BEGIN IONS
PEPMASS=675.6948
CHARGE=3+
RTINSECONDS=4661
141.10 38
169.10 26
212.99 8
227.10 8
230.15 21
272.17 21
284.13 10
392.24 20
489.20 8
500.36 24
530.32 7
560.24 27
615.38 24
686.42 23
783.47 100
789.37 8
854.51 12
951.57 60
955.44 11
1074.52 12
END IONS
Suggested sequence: TKPEFDAPSTPAPADLVIR
Match confidence: 90%
Runners-up: none
Mods: none
Chemical formula: C91H145N23O29
Monoisotopic mass: 2024.0579 Da
Matched intensity: 92%
Bonds covered: 8 of 18
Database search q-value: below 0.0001
Marked peaks: 141.10 (int. AP-CO), 169.10 (int. AP), 227.10 (int. PE), 230.15 (b2), 284.13 (int. DAP), 392.24 (y7++), 489.20 (int. PEFD), 500.36 (y4), 560.24 (int. PEFDA), 615.38 (y5), 686.42 (y6), 783.47 (y7), 789.37 (b7), 854.51 (y8), 951.57 (y9), 955.44 (b9-H2O), 1074.52 (b10)

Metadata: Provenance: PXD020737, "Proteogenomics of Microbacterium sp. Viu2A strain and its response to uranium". The sample material stems from Microbacterium sp. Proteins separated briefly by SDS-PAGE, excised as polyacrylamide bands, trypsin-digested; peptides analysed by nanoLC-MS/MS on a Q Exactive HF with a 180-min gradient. Experimental condition: strain: Viu2A. The peptides result from digestion with trypsin. The mass spectrometer used for acquisition was Q Exactive HF.